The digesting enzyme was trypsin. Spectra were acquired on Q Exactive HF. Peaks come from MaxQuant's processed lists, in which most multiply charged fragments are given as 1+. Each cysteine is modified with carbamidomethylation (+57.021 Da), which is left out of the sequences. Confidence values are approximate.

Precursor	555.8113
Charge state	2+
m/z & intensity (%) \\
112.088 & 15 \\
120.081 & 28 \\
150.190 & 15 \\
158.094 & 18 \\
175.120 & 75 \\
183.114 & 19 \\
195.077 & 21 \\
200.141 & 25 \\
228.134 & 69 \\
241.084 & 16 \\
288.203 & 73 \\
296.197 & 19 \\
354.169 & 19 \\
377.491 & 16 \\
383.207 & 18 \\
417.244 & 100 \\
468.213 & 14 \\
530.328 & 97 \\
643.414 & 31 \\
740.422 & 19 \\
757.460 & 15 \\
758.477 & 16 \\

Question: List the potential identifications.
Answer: (pyro)-QEINLIELR - 0.99

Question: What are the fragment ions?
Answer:
y1: 175.12
y2: 288.20
y3: 417.24
y4: 530.33
y5: 643.41
y6: 757.46
b2: 241.08
b3: 354.17
b4: 468.21
y1-NH3: 158.09
y6-NH3: 740.42
int IN-CO: 200.14
int IN: 228.13
imm R-NH3: 112.09

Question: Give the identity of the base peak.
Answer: m/z 417.244 is identified as y3, representing the last 3 residues (ELR), charge 1+.

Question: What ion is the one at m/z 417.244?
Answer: At m/z 417.244 the ion is y3, which denotes the last 3 residues (ELR), charge 1+.